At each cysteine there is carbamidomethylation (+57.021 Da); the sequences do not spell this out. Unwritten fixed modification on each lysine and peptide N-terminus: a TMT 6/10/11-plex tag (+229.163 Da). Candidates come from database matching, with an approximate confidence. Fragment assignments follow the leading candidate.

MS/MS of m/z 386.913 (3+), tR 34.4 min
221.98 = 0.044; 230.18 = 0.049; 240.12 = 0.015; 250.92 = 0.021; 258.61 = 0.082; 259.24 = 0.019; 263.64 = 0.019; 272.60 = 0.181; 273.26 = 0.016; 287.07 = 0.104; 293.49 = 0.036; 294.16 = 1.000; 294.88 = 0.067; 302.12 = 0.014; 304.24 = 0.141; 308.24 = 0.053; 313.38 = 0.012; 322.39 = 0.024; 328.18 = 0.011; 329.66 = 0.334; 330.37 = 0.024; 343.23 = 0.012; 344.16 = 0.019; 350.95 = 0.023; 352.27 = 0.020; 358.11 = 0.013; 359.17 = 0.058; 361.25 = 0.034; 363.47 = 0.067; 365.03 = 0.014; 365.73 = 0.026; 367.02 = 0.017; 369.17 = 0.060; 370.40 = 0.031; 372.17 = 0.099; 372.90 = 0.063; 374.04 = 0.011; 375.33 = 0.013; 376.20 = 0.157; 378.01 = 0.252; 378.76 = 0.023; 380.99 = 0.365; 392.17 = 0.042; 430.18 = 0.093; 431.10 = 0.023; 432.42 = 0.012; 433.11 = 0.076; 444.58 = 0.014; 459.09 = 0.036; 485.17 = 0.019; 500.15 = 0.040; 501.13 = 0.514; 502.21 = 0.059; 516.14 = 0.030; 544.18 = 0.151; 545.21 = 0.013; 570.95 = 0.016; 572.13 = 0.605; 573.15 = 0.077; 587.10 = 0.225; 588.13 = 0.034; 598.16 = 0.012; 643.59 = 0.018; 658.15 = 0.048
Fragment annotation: 258.61 = y3++, 287.07 = b4++, 294.16 = y4++, 329.66 = y5++, 376.20 = y1, 380.99 = precursor-H2O+++, 430.18 = b2, 431.10 = b2 isotope, 433.11 = y2, 501.13 = b3, 502.21 = b3 isotope, 516.14 = y3, 572.13 = b4, 573.15 = b4 isotope, 587.10 = y4, 588.13 = y4 isotope, 658.15 = y5
Match: SLAAAT(-18.01)GK
How sure: 90%
Modifications: dehydration on T6
Formula: C46[13C]8H93N11[15N]2O14
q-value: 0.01
Organism: Mus musculus
Order not fixed by the main ion series: S1-L2

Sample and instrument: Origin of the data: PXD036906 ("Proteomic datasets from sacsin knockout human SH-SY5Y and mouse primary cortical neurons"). Derived from Mus musculus. The protease here was trypsin. Fragmentation used: CID. The fragment scans are low resolution (about ±0.5 m/z).